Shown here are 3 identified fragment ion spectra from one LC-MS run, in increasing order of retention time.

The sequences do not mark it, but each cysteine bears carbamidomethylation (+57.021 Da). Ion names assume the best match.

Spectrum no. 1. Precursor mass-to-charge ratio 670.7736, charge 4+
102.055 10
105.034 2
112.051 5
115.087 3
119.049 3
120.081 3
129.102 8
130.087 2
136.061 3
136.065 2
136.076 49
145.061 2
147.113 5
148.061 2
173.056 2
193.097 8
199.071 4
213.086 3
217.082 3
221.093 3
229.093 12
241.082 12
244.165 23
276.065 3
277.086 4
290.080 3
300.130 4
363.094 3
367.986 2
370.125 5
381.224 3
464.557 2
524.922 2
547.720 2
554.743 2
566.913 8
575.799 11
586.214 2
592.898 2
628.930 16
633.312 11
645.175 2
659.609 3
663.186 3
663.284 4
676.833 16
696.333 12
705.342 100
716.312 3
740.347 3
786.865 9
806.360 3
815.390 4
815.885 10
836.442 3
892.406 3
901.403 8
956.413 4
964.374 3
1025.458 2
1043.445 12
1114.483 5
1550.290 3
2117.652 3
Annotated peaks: y1 = 147.113 | y2 = 244.165 | y3 = 381.224 | y7 = 836.442 | y10²⁺ = 575.799 | y11²⁺ = 633.312 | y12²⁺ = 676.833 | y13²⁺ = 705.342 | y14²⁺ = 786.865 | y14³⁺ = 524.922 | y15²⁺ = 815.390 | y17²⁺ = 901.403 | b5 = 663.186 | y1-H2O = 129.102 | y1-NH3 = 130.087 | y13-H2O²⁺ = 696.333 | y17-H2O²⁺ = 892.406 | b2-H2O = 241.082 | b3-H2O = 370.125 | b5-H2O = 645.175 | a1 = 102.055 | internal GS = 145.061 | internal GD = 173.056 | internal GY-CO = 193.097 | internal SE-H2O = 199.071 | internal SE = 217.082 | internal GY = 221.093 | internal CD = 276.065 | internal EC = 290.080 | internal CDS = 363.094 | immonium Y = 136.076
Interpretation: EEECDSEGDGYGSDSNIPRSDHPK, very high
Error: +1.0 ppm; Taxon: Homo sapiens

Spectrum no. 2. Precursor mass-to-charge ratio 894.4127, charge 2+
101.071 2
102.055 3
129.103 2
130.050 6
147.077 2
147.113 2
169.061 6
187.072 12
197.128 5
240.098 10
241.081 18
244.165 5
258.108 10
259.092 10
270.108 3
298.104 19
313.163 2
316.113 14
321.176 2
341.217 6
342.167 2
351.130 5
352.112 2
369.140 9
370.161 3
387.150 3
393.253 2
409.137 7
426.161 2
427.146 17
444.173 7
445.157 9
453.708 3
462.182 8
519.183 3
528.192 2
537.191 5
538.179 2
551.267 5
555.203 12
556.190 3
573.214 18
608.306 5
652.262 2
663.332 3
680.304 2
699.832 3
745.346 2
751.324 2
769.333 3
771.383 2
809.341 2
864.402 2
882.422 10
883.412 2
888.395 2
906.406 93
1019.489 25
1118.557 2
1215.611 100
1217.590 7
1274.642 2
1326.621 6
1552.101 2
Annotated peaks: y1 = 147.113 | y3 = 321.176 | y5 = 551.267 | y6 = 680.304 | y7 = 809.341 | y8 = 906.406 | y8²⁺ = 453.708 | y9 = 1019.489 | y10 = 1118.557 | y11 = 1215.611 | y11²⁺ = 608.306 | b2 = 187.072 | b3 = 316.113 | b4 = 445.157 | b5 = 573.214 | b7 = 769.333 | b8 = 882.422 | y1-H2O = 129.103 | y8-H2O = 888.395 | y12-H2O²⁺ = 663.332 | b2-H2O = 169.061 | b3-H2O = 298.104 | b4-H2O = 427.146 | b5-H2O = 555.203 | b5-NH3 = 556.190 | b6-H2O = 652.262 | b7-H2O = 751.324 | b8-H2O = 864.402 | a1 = 102.055 | internal PV = 197.128 | internal EQ-H2O = 240.098 | internal EE-H2O = 241.081 | internal EQ = 258.108 | internal EE = 259.092 | internal EEQ-H2O = 369.140 | internal EEQ = 387.150 | internal GEEQ = 444.173 | immonium Q = 101.071
Interpretation: EGEEQPVLPEETESSK, very high
Error: -0.0 ppm; Taxon: Homo sapiens

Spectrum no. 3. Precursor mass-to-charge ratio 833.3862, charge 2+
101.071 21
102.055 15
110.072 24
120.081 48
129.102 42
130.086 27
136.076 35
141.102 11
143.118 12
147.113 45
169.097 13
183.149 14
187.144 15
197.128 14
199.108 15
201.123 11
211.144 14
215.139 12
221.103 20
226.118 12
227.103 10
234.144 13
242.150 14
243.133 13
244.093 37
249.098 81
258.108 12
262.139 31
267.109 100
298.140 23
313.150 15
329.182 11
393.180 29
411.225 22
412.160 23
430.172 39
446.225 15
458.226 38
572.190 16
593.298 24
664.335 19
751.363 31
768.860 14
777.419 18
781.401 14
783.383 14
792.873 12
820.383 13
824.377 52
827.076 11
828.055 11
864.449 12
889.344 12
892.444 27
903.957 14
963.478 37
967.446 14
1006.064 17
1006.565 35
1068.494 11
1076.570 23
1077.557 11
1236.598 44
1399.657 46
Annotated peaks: y1 = 147.113 | y2 = 262.139 | y3 = 393.180 | y5 = 593.298 | y6 = 664.335 | y7 = 777.419 | y8 = 892.444 | y9 = 963.478 | y10 = 1076.570 | y11 = 1236.598 | y12 = 1399.657 | y13²⁺ = 768.860 | b2 = 267.109 | b3 = 430.172 | b7 = 889.344 | y1-H2O = 129.102 | y1-NH3 = 130.086 | b2-H2O = 249.098 | b3-H2O = 412.160 | b4-H2O = 572.190 | a1 = 102.055 | precursor-H2O²⁺ = 824.377 | internal SL = 201.123 | immonium H = 110.072 | immonium Y = 136.076
Interpretation: EHYCLADLASLMDK, very high
Error: +2.4 ppm; Taxon: Homo sapiens

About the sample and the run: Source organism: Homo sapiens. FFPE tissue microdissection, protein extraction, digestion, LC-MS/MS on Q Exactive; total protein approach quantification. The peptides come from proteins digested with trypsin. Fragmented by HCD.